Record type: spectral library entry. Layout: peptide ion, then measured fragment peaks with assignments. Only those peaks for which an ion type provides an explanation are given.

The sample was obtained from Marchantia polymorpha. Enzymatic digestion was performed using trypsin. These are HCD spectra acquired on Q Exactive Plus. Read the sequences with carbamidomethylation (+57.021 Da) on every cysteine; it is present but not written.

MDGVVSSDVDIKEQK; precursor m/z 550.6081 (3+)
m/z 101.071 intensité 78 = Q immonium
m/z 102.055 intensité 16 = E immonium
m/z 104.053 intensité 92 = M immonium
m/z 129.102 intensité 100 = y1-H2O
m/z 130.086 intensité 29 = y1-NH3
m/z 147.113 intensité 57 = y1
m/z 219.079 intensité 36 = a2
m/z 247.074 intensité 46 = b2
m/z 258.144 intensité 17 = y2-NH3
m/z 272.123 intensité 41 = internal-DGV
m/z 304.095 intensité 47 = b3
m/z 531.275 intensité 16 = y9²⁺
m/z 532.310 intensité 28 = y4
m/z 574.790 intensité 38 = y10²⁺
m/z 624.329 intensité 31 = y11²⁺
m/z 760.419 intensité 28 = y6
m/z 1148.577 intensité 48 = y10
Confidence: very strong, 99%

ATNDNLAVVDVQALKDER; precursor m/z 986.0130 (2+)
m/z 173.093 intensité 7 = b2
m/z 175.118 intensité 19 = y1
m/z 228.134 intensité 13 = internal-NL
m/z 230.078 intensité 9 = internal-ND
m/z 269.124 intensité 6 = b3-H2O
m/z 304.161 intensité 63 = y2
m/z 402.159 intensité 12 = b4
m/z 419.187 intensité 18 = y3
m/z 499.177 intensité 12 = b5-NH3
m/z 516.201 intensité 13 = b5
m/z 547.283 intensité 15 = y4
m/z 601.295 intensité 6 = a6
m/z 611.282 intensité 12 = b6-H2O
m/z 612.261 intensité 25 = b6-NH3
m/z 629.287 intensité 28 = b6
m/z 660.375 intensité 13 = y5
m/z 671.872 intensité 8 = y12²⁺
m/z 682.320 intensité 10 = b7-H2O
m/z 683.300 intensité 27 = b7-NH3
m/z 700.328 intensité 15 = b7
m/z 728.410 intensité 6 = y13²⁺
m/z 731.405 intensité 17 = y6
m/z 782.367 intensité 18 = b8-NH3
m/z 785.434 intensité 15 = y14²⁺
m/z 799.388 intensité 15 = b8
m/z 842.944 intensité 9 = y15²⁺
m/z 859.463 intensité 28 = y7
m/z 881.445 intensité 7 = b9-NH3
m/z 899.965 intensité 8 = y16²⁺
m/z 950.496 intensité 5 = y17²⁺
m/z 958.529 intensité 42 = y8
m/z 977.003 intensité 11 = precursor-H2O²⁺
m/z 977.502 intensité 29 = precursor-NH3²⁺
m/z 1055.535 intensité 5 = y9-H2O
m/z 1073.555 intensité 63 = y9
m/z 1172.624 intensité 100 = y10
m/z 1271.694 intensité 79 = y11
m/z 1342.729 intensité 91 = y12
m/z 1455.829 intensité 15 = y13
m/z 1569.839 intensité 5 = y14
m/z 1667.868 intensité 13 = b16
Confidence: very strong, 99%

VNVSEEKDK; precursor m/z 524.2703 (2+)
m/z 129.102 intensité 56 = y1-H2O
m/z 130.086 intensité 9 = y1-NH3
m/z 147.112 intensité 22 = y1
m/z 169.097 intensité 15 = internal-VS-H2O
m/z 186.123 intensité 25 = a2
m/z 187.109 intensité 8 = internal-VS
m/z 197.091 intensité 15 = b2-NH3
m/z 214.118 intensité 100 = b2
m/z 244.128 intensité 6 = y2-H2O
m/z 262.138 intensité 6 = y2
m/z 313.186 intensité 9 = b3
m/z 390.233 intensité 11 = y3
m/z 417.714 intensité 7 = y7²⁺
m/z 474.733 intensité 24 = y8²⁺
m/z 515.261 intensité 16 = precursor-H2O²⁺
m/z 515.756 intensité 12 = precursor-NH3²⁺
m/z 519.276 intensité 8 = y4
m/z 648.318 intensité 11 = y5
m/z 717.337 intensité 5 = y6-H2O
m/z 735.352 intensité 75 = y6
m/z 834.417 intensité 52 = y7
m/z 901.423 intensité 5 = b8
m/z 931.434 intensité 10 = y8-NH3
m/z 948.464 intensité 26 = y8
Confidence: very strong, 99%

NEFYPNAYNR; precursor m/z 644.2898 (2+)
m/z 102.055 intensité 15 = E immonium
m/z 120.081 intensité 34 = F immonium
m/z 136.076 intensité 50 = Y immonium
m/z 175.119 intensité 26 = y1
m/z 212.102 intensité 8 = internal-PN
m/z 216.098 intensité 25 = a2
m/z 226.081 intensité 12 = b2-H2O
m/z 244.093 intensité 45 = b2
m/z 283.141 intensité 9 = internal-PNA
m/z 367.681 intensité 11 = y6²⁺
m/z 391.160 intensité 43 = b3
m/z 449.217 intensité 5 = y7²⁺
m/z 523.259 intensité 5 = y4
m/z 637.299 intensité 8 = y5
m/z 717.323 intensité 5 = y6-NH3
m/z 734.355 intensité 100 = y6
m/z 897.417 intensité 45 = y7
m/z 1044.491 intensité 35 = y8
Confidence: very strong, 99%

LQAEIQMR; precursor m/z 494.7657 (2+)
m/z 101.071 intensité 2 = Q immonium
m/z 158.093 intensité 3 = y1-NH3
m/z 175.119 intensité 11 = y1
m/z 214.154 intensité 20 = a2
m/z 224.139 intensité 6 = b2-H2O
m/z 225.123 intensité 14 = b2-NH3
m/z 242.149 intensité 33 = b2
m/z 306.158 intensité 5 = y2
m/z 313.185 intensité 5 = b3
m/z 417.190 intensité 2 = y3-NH3
m/z 429.213 intensité 19 = y7-H2O²⁺
m/z 434.216 intensité 10 = y3
m/z 442.228 intensité 2 = b4
m/z 547.300 intensité 14 = y4
m/z 676.343 intensité 16 = y5
m/z 747.379 intensité 100 = y6
m/z 858.410 intensité 17 = y7-NH3
m/z 875.438 intensité 7 = y7
Confidence: very strong, 99%

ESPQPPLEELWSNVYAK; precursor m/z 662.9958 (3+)
m/z 102.055 intensité 31 = a1
m/z 129.102 intensité 20 = y1-H2O
m/z 130.086 intensité 12 = y1-NH3
m/z 136.075 intensité 10 = Y immonium
m/z 147.112 intensité 27 = y1
m/z 159.091 intensité 91 = W immonium
m/z 183.148 intensité 11 = internal-PL-CO
m/z 189.086 intensité 12 = a2
m/z 198.122 intensité 7 = internal-PQ-CO
m/z 199.071 intensité 7 = b2-H2O
m/z 202.082 intensité 11 = internal-SN
m/z 211.143 intensité 7 = internal-PL
m/z 217.081 intensité 11 = b2
m/z 218.149 intensité 29 = y2
m/z 226.118 intensité 70 = internal-PQ
m/z 241.080 intensité 6 = internal-EE-H2O
m/z 259.091 intensité 11 = internal-EE
m/z 301.148 intensité 16 = internal-SNV
m/z 308.196 intensité 15 = internal-PPL
m/z 313.149 intensité 14 = internal-SPQ
m/z 340.185 intensité 12 = internal-PLE
m/z 381.211 intensité 28 = y3
m/z 424.182 intensité 12 = b4-H2O
m/z 425.708 intensité 17 = y7-NH3²⁺
m/z 437.237 intensité 32 = internal-PPLE
m/z 442.196 intensité 15 = b4
m/z 480.279 intensité 11 = y4
m/z 533.306 intensité 10 = internal-PQPPL
m/z 539.246 intensité 7 = b5
m/z 566.281 intensité 51 = internal-PPLEE
m/z 594.327 intensité 16 = y5
m/z 679.361 intensité 14 = internal-PPLEEL
m/z 681.354 intensité 83 = y6
m/z 749.377 intensité 10 = b7
m/z 773.397 intensité 57 = y13²⁺
m/z 867.432 intensité 100 = y7
m/z 878.416 intensité 13 = b8
m/z 980.512 intensité 16 = y8
m/z 1007.461 intensité 25 = b9
m/z 1109.547 intensité 8 = y9
m/z 1120.549 intensité 9 = b10
Confidence: very strong, 99%